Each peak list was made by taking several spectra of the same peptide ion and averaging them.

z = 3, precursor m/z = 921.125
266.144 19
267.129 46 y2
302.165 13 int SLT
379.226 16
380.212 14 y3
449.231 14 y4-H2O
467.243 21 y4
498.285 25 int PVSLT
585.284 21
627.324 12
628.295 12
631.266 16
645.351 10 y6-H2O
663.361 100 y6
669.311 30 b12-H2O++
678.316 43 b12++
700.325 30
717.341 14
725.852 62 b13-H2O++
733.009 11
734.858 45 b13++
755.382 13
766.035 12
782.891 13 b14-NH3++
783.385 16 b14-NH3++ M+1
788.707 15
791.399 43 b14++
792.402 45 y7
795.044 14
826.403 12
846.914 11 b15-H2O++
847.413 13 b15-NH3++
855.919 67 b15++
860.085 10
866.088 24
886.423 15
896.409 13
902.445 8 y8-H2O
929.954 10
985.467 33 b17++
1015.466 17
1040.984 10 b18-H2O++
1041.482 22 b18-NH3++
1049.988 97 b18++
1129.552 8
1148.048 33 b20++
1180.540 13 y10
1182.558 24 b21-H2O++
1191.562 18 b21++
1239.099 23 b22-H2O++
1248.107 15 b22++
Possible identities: {"QNQTIDKPEEATIIEMQEPVSLTF": "90%"}
PTMs: none | Share of listed intensity explained: 75% | Source protein: Proliferating cell nuclear antigen (PCNA, Q43266) | Protein positions: 184-207 | Taxon: Zea mays

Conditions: Taxonomy: Zea mays. Note that fragmentation was by CID.